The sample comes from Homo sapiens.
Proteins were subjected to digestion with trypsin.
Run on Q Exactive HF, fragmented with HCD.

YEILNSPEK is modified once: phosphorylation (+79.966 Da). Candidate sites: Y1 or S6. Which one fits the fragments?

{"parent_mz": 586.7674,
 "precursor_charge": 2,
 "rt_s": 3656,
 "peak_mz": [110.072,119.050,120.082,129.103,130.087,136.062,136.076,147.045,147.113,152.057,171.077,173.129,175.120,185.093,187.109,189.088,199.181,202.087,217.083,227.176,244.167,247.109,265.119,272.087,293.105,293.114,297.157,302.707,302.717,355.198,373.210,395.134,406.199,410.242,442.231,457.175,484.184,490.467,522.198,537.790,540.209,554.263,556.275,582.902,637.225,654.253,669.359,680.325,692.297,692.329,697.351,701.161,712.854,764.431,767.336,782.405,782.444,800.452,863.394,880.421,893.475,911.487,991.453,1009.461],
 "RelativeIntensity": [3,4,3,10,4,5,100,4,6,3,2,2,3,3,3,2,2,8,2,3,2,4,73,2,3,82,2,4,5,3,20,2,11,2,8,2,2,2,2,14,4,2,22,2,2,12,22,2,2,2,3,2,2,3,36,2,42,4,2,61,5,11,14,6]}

On the basis of b2 at 293.114, y6 at 767.336 and y7 at 880.421, the site that fits is S6, not Y1. The site turns out to be S6: YEILNS(+79.97)PEK.

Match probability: 99%
Labelled peaks:
129.103 y1-H2O
130.087 y1-NH3
136.076 imm. Y
147.113 y1
199.181 int IL-CO
227.176 int IL
265.119 a2
293.114 b2
355.198 y3-H2O
373.210 y3
395.134 int LNS(+79.97)
406.199 b3
442.231 y4-H3PO4
522.198 y4-H2O
540.209 y4
556.275 y5-H3PO4
637.225 y5-NH3
654.253 y5
669.359 y6-H3PO4
767.336 y6
782.444 y7-H3PO4
863.394 y7-NH3
880.421 y7
911.487 y8-H3PO4
991.453 y8-H2O
1009.461 y8